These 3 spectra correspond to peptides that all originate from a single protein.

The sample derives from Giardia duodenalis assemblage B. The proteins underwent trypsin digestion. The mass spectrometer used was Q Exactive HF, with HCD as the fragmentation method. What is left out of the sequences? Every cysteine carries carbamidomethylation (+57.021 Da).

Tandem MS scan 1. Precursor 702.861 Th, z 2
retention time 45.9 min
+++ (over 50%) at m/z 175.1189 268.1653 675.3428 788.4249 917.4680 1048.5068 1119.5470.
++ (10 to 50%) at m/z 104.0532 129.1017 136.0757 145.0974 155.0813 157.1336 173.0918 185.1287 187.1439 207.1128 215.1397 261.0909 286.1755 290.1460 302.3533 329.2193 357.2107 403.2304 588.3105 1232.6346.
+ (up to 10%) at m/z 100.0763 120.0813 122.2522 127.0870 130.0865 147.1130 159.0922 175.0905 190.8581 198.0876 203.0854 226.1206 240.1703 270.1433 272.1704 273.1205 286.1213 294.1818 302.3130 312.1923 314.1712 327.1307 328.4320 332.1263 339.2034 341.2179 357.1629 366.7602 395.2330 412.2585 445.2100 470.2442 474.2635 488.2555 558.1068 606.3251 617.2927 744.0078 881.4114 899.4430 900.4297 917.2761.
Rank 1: ATLAMELSNALDR (confidence 0.99)
Ions assigned: 175.1189 [y1] | 290.1460 [y2] | 403.2304 [y3] | 474.2635 [y4] | 588.3105 [y5] | 675.3428 [y6] | 788.4249 [y7] | 917.4680 [y8] | 1048.5068 [y9] | 1119.5470 [y10] | 1232.6346 [y11] | 173.0918 [b2] | 286.1755 [b3] | 357.2107 [b4] | 488.2555 [b5] | 617.2927 [b6] | 273.1205 [y2-NH3] | 155.0813 [b2-H2O] | 268.1653 [b3-H2O] | 339.2034 [b4-H2O] | 470.2442 [b5-H2O] | 145.0974 [a2] | 329.2193 [a4] | 157.1336 [int. LA-CO] | 175.0905 [int. AM-CO] | 185.1287 [int. LA] | 187.1439 [int. TL-CO] | 203.0854 [int. AM] | 215.1397 [int. TL] | 261.0909 [int. ME] | 332.1263 [int. AME] | 445.2100 [int. LAME] | 104.0532 [imm. M]

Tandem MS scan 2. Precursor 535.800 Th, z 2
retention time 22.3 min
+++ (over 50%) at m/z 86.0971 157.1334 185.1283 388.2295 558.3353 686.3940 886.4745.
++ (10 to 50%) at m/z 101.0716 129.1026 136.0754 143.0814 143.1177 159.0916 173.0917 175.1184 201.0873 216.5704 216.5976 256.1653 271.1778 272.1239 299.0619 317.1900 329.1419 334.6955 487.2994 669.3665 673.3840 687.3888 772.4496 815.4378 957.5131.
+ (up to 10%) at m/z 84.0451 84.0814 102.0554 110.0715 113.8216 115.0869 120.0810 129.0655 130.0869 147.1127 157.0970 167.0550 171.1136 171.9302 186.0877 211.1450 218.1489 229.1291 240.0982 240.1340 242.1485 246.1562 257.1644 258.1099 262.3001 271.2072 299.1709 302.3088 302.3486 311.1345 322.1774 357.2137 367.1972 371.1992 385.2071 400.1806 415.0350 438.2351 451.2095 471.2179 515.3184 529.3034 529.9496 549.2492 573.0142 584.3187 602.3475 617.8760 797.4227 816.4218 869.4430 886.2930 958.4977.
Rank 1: LAAEQAVAAAR (confidence 0.99)
Ions assigned: 175.1184 [y1] | 246.1562 [y2] | 317.1900 [y3] | 388.2295 [y4] | 487.2994 [y5] | 558.3353 [y6] | 686.3940 [y7] | 815.4378 [y8] | 886.4745 [y9] | 957.5131 [y10] | 185.1283 [b2] | 256.1653 [b3] | 385.2071 [b4] | 229.1291 [y2-NH3] | 371.1992 [y4-NH3] | 669.3665 [y7-NH3] | 797.4227 [y8-H2O] | 869.4430 [y9-NH3] | 367.1972 [b4-H2O] | 157.1334 [a2] | 357.2137 [a4] | 115.0869 [int. AA-CO] | 143.0814 [int. AA] | 143.1177 [int. AV-CO] | 171.1136 [int. AV] | 173.0917 [int. AE-CO] | 201.0873 [int. AE] | 240.0982 [int. EQ-H2O] | 242.1485 [int. AVA] | 258.1099 [int. EQ] | 272.1239 [int. AAE] | 400.1806 [int. AAEQ] | 84.0451 [imm. E-H2O] | 86.0971 [imm. L/I] | 101.0716 [imm. Q] | 102.0554 [imm. E]
Probable co-eluting peptide: GAGIVASPTVAK/2 at m/z 535.82, with 129.0655 [b2] | 147.1127 [y1] | 186.0877 [b3] | 218.1489 [y2] | 299.1709 [b4] | 515.3184 [y5] | 602.3475 [y6] | 673.3840 [y7]

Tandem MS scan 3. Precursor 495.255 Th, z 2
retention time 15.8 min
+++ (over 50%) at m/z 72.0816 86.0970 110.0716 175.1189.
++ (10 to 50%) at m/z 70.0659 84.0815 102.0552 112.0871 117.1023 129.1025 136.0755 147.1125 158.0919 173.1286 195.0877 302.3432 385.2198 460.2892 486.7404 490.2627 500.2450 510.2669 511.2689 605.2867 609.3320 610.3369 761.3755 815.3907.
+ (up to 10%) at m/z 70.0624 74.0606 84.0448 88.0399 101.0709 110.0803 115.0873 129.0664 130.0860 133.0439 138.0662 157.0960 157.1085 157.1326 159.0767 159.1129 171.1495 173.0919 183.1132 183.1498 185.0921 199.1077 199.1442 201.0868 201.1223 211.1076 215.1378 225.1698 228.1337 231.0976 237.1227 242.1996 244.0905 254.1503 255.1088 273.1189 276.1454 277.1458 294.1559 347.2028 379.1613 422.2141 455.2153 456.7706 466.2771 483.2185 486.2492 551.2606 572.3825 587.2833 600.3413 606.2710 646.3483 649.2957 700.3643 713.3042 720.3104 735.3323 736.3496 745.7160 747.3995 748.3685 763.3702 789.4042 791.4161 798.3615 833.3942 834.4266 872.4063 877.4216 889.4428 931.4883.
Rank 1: RIDDSLDR (confidence 0.99)
Ions assigned: 175.1189 [y1] | 490.2627 [y4] | 605.2867 [y5] | 720.3104 [y6] | 833.3942 [y7] | 385.2198 [b3] | 500.2450 [b4] | 587.2833 [b5] | 700.3643 [b6] | 815.3907 [b7] | 157.1085 [y1-H2O] | 158.0919 [y1-NH3] | 273.1189 [y2-NH3] | 237.1227 [y4-NH3(2+)] | 483.2185 [b4-NH3] | 798.3615 [b7-NH3] | 242.1996 [a2] | 486.2492 [p-H2O(2+)] | 486.7404 [p-NH3(2+)] | 86.0970 [imm. L/I] | 88.0399 [imm. D] | 112.0871 [imm. R-NH3]

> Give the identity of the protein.
Chromosome segregation protein SMC (QR46_4593, A0A132NMY9).

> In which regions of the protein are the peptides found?
RIDDSLDR (28-35), LAAEQAVAAAR (38-48), ATLAMELSNALDR (119-131).

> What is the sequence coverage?
covered=32; length=386 residues; coverage=8%